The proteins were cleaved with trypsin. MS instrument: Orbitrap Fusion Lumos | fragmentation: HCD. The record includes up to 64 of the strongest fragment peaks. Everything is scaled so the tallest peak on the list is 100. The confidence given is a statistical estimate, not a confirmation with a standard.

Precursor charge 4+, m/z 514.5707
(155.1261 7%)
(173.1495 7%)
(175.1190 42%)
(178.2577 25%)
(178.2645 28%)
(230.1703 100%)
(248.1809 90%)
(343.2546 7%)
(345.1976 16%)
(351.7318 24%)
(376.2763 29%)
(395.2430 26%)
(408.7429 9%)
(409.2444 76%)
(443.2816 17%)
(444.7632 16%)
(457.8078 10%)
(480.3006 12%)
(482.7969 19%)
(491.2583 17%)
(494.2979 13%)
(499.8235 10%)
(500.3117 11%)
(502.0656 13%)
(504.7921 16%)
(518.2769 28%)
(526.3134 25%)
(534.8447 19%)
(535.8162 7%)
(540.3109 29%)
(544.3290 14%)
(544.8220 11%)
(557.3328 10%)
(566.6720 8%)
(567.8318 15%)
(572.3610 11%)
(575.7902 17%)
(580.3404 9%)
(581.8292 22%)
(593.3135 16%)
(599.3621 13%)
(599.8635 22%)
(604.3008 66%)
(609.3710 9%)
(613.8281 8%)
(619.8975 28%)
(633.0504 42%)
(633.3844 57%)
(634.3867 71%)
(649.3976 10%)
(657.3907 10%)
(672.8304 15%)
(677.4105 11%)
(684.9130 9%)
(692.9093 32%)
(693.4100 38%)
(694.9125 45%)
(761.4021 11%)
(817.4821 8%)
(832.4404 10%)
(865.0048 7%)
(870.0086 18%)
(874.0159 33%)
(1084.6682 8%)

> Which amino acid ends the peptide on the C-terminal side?
The residue is lysine (K).

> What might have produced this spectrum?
{"[TMT6plex]-K[TMT6plex]DDAVTAYK[TMT6plex]K[TMT6plex]": "high"}

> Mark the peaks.
  230.1703 intact tag
  409.2444 b(3)^2
  376.2763 y(1)
  619.8975 y(7)^2
  351.7318 b(2)^2
  534.8447 y(5)^2
  444.7632 b(4)^2
  494.2979 b(5)^2
  544.8220 b(6)^2
  677.4105 y(8)^2
  580.3404 b(7)^2
  817.4821 b(3)
  535.8162 b(6)-H2O^2

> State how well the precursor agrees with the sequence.
-0.5 ppm, based on a calculated m/z of 514.5710.

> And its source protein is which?
Polymerase delta-interacting protein 3 (Poldip3, A0A8C2LGW2), residues 321 to 330; it is shared, with other genes numbering 3.